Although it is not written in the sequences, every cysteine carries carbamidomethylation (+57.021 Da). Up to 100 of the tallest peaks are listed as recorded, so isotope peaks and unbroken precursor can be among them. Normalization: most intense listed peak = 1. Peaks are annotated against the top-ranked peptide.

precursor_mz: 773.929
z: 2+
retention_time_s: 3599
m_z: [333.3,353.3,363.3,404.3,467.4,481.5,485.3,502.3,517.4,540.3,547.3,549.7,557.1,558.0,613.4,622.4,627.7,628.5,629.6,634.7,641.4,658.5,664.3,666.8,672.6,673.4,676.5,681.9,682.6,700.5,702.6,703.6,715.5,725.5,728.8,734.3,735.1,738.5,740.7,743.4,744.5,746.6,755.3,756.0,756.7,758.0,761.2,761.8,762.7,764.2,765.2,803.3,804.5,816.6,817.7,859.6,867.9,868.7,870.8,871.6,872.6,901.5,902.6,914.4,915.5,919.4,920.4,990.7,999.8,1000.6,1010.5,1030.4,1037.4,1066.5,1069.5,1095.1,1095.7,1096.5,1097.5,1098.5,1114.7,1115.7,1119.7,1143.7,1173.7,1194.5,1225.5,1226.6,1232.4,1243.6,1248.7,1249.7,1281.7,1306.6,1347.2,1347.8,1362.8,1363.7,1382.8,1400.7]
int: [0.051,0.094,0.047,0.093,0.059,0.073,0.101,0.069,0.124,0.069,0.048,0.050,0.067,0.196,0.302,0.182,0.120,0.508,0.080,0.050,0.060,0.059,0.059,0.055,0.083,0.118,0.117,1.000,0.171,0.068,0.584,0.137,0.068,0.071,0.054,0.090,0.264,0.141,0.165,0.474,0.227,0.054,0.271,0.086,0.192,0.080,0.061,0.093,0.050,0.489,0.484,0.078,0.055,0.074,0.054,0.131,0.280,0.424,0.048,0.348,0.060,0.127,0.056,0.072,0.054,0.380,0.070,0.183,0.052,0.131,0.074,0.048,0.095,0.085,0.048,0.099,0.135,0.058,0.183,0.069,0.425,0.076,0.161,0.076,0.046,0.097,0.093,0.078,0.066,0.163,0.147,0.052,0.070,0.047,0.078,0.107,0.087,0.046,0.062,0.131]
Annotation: y3 at 353.3, y5 at 628.5, y5 13C at 629.6, y11 2+ at 681.9, y6-H2O at 725.5, y12 2+ at 738.5, y6 at 743.4, y6 13C at 744.5, y7-H2O at 859.6, b8-H2O at 901.5, b8 at 919.4, b8 13C at 920.4, b9 at 1066.5, b10 at 1194.5, b11 at 1281.7, y11 at 1362.8, y11 13C at 1363.7
Best candidate: AILENEK[Label:13C(6)]DFQSLK[Label:13C(6)]
Chance of being right: 0.98
Other candidates: none
Theoretical neutral mass: 1545.8441 Da; Share of listed intensity explained: 26%; Species: Saccharomyces cerevisiae; Precursor neutral mass: 1545.843 Da; Stretches of unproven order: L3-K7, L12-K13

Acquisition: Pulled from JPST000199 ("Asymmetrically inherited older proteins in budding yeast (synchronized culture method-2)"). Origin (species): Saccharomyces cerevisiae. Conditions of this sample: run type: fraction series; material: daughter cells; time: one synchronized cell cycle from virgin G1 cells; fraction: 5. The proteins were cleaved with trypsin. Spectra were acquired on LTQ Orbitrap. Fragment masses are of low resolution, good to about 0.5 m/z.